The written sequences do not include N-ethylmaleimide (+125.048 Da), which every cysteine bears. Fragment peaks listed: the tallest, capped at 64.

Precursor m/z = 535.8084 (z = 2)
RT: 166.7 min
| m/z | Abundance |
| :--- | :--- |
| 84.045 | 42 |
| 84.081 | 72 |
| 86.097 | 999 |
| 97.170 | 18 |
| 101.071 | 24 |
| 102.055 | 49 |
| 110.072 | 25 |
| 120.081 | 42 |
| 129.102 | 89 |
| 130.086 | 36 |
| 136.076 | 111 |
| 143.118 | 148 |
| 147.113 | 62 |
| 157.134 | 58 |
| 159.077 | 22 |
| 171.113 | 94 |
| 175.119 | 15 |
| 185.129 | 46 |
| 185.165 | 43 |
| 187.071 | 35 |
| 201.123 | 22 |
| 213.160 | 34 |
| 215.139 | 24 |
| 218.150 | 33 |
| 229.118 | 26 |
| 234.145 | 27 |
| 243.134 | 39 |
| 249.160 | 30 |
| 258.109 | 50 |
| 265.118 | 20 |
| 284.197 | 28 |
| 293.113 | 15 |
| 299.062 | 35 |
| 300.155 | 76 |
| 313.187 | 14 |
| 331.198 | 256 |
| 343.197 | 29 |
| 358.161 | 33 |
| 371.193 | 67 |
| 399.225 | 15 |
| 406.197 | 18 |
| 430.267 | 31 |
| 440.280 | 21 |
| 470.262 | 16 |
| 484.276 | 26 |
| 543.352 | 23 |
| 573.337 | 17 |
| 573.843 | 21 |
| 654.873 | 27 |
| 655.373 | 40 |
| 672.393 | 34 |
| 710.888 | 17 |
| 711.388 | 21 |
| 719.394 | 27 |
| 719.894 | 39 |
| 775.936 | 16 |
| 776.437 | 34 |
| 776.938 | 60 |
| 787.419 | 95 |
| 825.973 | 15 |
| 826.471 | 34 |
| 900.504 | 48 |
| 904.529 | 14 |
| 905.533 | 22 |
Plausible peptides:
#1 GLLDELVPSK: 99%
Explained intensity: 67%
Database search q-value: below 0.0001
From protein: Insulin-degrading enzyme (Ide, P22817)
Protein positions: 439-448
Protein's organism: Drosophila melanogaster
Measured neutral mass: 1069.602 Da
Order taken from the database: G1-L2
Peak annotations: 86.10 imm. L/I, 331.20 y3, 143.12 a2, 787.42 y7, 171.11 b2, 129.10 y1-18, 84.08 imm. K-17, 147.11 y1, 102.06 imm. E, 900.50 y8, 185.17 internal LV-28, 84.05 imm. E-18, 655.37 y6-17, 243.13 internal EL, 130.09 y1-17, 672.39 y6, 213.16 internal LV, 358.16 internal LDE, 430.27 y4, 284.20 b3, 234.15 y2, 229.12 internal LD, 215.14 internal EL-28, 543.35 y5, 201.12 internal LD-28, 399.23 b4, 313.19 y3-18

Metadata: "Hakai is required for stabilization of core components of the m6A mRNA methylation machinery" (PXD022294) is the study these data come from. In terms of species, the sample is from Drosophila melanogaster. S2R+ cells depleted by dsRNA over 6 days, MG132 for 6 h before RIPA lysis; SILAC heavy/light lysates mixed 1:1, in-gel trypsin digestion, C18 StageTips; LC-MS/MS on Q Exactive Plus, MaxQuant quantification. The sample: strain: S2R+; material: cells; genotype: control knockdown (lacZ dsRNA). Digest: trypsin. Acquisition details: instrument Q Exactive Plus, fragmentation HCD.